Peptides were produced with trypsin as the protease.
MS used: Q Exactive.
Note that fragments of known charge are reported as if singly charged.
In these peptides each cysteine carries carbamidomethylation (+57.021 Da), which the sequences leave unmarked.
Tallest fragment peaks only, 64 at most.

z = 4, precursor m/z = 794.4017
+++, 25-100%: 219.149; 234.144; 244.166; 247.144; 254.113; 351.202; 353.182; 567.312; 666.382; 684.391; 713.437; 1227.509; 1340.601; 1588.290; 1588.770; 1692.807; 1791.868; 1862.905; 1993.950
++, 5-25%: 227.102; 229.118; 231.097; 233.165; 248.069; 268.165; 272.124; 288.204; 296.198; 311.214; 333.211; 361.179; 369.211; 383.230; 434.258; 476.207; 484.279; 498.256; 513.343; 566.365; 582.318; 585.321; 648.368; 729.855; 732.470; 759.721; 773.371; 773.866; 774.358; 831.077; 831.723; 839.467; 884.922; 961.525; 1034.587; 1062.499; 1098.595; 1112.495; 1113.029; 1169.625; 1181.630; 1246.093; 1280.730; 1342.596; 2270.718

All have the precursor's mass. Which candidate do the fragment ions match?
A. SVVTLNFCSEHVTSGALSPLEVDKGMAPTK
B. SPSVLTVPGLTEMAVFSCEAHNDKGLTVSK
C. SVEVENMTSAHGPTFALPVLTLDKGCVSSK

Candidate B: SPSVLTVPGLTEMAVFSCEAHNDKGLTVSK.

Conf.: 99%
Ions assigned: 219.149 = internal VF-CO; 231.097 = internal TE; 234.144 = y2; 247.144 = internal VF; 248.069 = internal SC; 254.113 = b3-H2O; 268.165 = internal PGL; 272.124 = b3; 333.211 = y3; 353.182 = b4-H2O; 369.211 = internal PGLT; 434.258 = y4; 484.279 = b5; 498.256 = internal PGLTE; 567.312 = b6-H2O; 585.321 = b6; 666.382 = b7-H2O; 684.391 = b7; 729.855 = y13++; 732.470 = y7; 773.371 = y14++; 773.866 = y14++ 13C; 831.077 = y23+++; 961.525 = y9; 1034.587 = b11-H2O; 1098.595 = y10; 1169.625 = y11; 1181.630 = b12; 1246.093 = y23++; 1692.807 = y15; 1791.868 = y16; 1862.905 = y17; 1993.950 = y18